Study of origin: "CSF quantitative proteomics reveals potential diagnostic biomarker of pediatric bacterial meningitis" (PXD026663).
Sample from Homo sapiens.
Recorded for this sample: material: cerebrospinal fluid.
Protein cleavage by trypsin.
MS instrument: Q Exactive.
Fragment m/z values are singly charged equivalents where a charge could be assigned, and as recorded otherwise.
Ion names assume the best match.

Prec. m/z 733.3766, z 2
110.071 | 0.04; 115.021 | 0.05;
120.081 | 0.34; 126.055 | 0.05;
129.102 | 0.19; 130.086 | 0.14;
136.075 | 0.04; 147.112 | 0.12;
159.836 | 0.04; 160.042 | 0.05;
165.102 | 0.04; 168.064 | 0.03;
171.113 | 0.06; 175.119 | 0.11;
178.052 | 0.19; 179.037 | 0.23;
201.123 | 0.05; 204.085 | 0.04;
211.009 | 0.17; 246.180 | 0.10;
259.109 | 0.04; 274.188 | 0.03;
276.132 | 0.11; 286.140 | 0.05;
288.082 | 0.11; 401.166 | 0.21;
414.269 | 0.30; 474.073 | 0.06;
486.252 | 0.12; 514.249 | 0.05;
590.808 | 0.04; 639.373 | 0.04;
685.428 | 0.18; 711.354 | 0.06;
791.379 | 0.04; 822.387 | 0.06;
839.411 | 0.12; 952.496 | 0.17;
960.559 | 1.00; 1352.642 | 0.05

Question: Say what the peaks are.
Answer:
mz,ion
147.112,y1 +K
246.180,y2 +V
414.269,y4 +PA
711.354,y6 +C[Carbamidomethyl]H
839.411,y7 +Q
952.496,y8 +L
590.808,y10(2+) +DL
1352.642,y12 +GD
171.113,b2 +LG
286.140,b3 +D
401.166,b4 +D
514.249,b5 +L
129.102,y1-18
130.086,y1-17
822.387,y7-17
486.252,a5
288.082,int GDD
110.071,imm. H

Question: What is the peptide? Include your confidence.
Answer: LGDDLLQC[Carbamidomethyl]HPAVK
Conf.: very strong
Alternatives: nothing close

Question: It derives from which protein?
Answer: Vitamin K-dependent protein C (PROC, P04070), residues 168 to 180.

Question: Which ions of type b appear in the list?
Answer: b2, b3, b4 and b5.